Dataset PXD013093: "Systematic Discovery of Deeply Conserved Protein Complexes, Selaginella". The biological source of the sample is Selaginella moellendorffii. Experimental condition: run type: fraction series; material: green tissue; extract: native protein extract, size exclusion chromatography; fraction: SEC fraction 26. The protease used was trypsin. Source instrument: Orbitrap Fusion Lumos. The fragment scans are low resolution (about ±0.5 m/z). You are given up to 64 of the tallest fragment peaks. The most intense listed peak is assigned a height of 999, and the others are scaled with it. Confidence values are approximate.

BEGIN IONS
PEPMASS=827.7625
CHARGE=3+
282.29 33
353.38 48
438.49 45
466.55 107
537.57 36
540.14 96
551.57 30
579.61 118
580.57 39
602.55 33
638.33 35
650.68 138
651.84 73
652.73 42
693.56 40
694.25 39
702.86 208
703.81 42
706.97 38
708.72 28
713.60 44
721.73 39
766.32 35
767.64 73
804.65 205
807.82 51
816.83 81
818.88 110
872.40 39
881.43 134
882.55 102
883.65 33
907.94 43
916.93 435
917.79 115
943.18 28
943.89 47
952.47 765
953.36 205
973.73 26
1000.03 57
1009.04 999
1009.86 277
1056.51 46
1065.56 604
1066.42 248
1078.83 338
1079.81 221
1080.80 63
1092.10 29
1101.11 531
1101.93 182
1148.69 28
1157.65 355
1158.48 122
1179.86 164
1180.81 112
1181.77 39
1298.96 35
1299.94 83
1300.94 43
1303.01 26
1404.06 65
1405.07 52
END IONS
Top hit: APLAILAAETDHVTPVDMVNEFK
Assignment confidence: confident
Monoisotopic mass: 2480.2621 Da
Precursor error: +1.4 ppm
Matched intensity: 26%
Bonds covered: 13 of 22
Measured neutral mass: 2480.266 Da
Order not shown by the fragments: A1-L3, T10-D11, P15-D17, M18-V19, N20-K23
Assigned peaks:
  282.29 b3
  353.38 b4
  438.49 a5
  466.55 b5
  537.57 y4
  540.14 y9^2
  551.57 a6
  579.61 b6
  580.57 b6 isotope
  602.55 b12^2
  650.68 b7
  651.84 b7 isotope
  702.86 b14^2
  708.72 y12^2
  721.73 b8
  767.64 y6
  816.83 y14^2
  943.18 y17-18^2
  1078.83 y9
  1079.81 y9 isotope
  1179.86 y10
  1180.81 y10 isotope
  1303.01 b13
  1404.06 b14
  1405.07 b14 isotope